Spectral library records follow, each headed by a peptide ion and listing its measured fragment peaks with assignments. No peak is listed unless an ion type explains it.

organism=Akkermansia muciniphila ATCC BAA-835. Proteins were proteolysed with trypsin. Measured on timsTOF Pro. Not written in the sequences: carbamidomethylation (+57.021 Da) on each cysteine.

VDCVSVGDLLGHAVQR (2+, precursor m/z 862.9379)
1724.8682, 100 prec
1510.7717, 10 y14
1251.6752, 8 y12
1164.6373, 1 y11
1065.5775, 8 y10
1008.5566, 2 y9
893.5278, 3 y8
832.3455, 2 b8
813.4028, 3 y15++
780.4448, 5 y7
667.3600, 10 y6
660.2969, 1 b6
642.2897, 2 b6-H2O
610.3407, 4 y5
561.2313, 2 b5
543.2194, 4 b5-H2O
474.2015, 5 b4
473.2802, 4 y4
446.2069, 2 a4
402.2474, 2 y3
375.1334, 8 b3
347.1379, 2 a3
303.1757, 1 y2
276.0654, 1 int DC
Probability correct: 99%

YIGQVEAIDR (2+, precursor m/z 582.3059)
1163.5997, 22 prec
1001.5426, 3 y9 isotope
1000.5439, 3 y9
887.4534, 100 y8
870.4277, 7 y8-NH3
830.4312, 9 y7
761.3735, 1 b7
702.3745, 38 y6
684.3668, 2 y6-H2O
603.3068, 35 y5
573.2962, 4 prec-H2O++
500.7724, 4 y9++
492.2605, 1 y9-NH3++
474.2641, 13 y4
462.2304, 7 b4
445.2060, 2 b4-NH3
434.2360, 2 a4
351.6911, 1 y6++
334.1772, 3 b3
299.1697, 2 int IGQ
290.1480, 2 y2
285.1531, 1 int GQV
277.1544, 10 b2
249.1608, 22 a2
Probability correct: 99%

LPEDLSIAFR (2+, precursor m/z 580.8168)
1160.6248, 64 prec
1047.5431, 100 y9
950.4913, 14 y8
821.4475, 20 y7
803.4440, 1 y7-H2O
706.4168, 10 y6
637.3164, 3 b6-H2O
593.3376, 17 y5
506.3068, 4 y4
455.2114, 4 b4
427.2202, 1 a4
393.2243, 5 y3
376.2008, 1 y3-NH3
342.1267, 5 int PED
322.1885, 2 y2
Probability correct: 99%

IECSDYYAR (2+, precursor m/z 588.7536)
1176.4872, 19 prec
1063.4178, 48 y8
934.3658, 100 y7
774.3384, 62 y6
756.3381, 4 y6-H2O
687.3087, 40 y5
572.2783, 21 y4
532.2043, 22 y8++
459.1787, 7 y7-NH3++
409.2150, 9 y3
403.1640, 13 b3
392.1932, 8 y3-NH3
375.1647, 4 a3
363.0985, 4 int CSD
246.1586, 6 y2
243.1331, 7 b2
215.1373, 10 a2
Probability correct: 99%